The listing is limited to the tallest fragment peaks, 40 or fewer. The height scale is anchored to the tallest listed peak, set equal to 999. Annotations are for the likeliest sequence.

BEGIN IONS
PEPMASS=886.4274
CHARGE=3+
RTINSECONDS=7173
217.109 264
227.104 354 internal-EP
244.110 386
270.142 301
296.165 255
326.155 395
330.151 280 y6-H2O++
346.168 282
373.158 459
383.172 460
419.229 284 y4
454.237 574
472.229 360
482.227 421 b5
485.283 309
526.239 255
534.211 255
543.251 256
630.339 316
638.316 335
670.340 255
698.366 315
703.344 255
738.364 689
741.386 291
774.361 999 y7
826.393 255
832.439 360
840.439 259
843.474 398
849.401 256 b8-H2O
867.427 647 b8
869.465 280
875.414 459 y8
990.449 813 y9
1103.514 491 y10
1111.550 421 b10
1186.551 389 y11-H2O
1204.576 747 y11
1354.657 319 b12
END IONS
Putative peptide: (pyro)-QVDGVKQEPFENVTIDTPEESQGK
Chance of being right: 0.90
Mods: cyclisation to pyroglutamate on the N-terminus
Elemental formula: C114H177N29O44
Mass error: +3.7 ppm
Intensity explained: 44%
Neutral mass: 2656.260 Da

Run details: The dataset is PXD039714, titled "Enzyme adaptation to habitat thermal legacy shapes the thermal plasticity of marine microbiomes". Native proteomes of marine sediment microbial communities from sites along a latitudinal temperature gradient were analysed by shotgun proteomics. The study asks whether enzyme thermal adaptation to habitat temperature (mean annual temperature and variability) explains microbiome thermal plasticity. Sediment microbial proteins extracted, stacking SDS-PAGE gel, in-gel trypsin digestion, C18 StageTip desalting, nanoLC C18 (75 µm x 15 cm) on TripleTOF 5600, searched against site metagenomes. Sample details: organism: marine sediment microbial community; material: marine sediment proteome. The digest was prepared with trypsin. The experiment used TripleTOF 5600 as its mass spectrometer.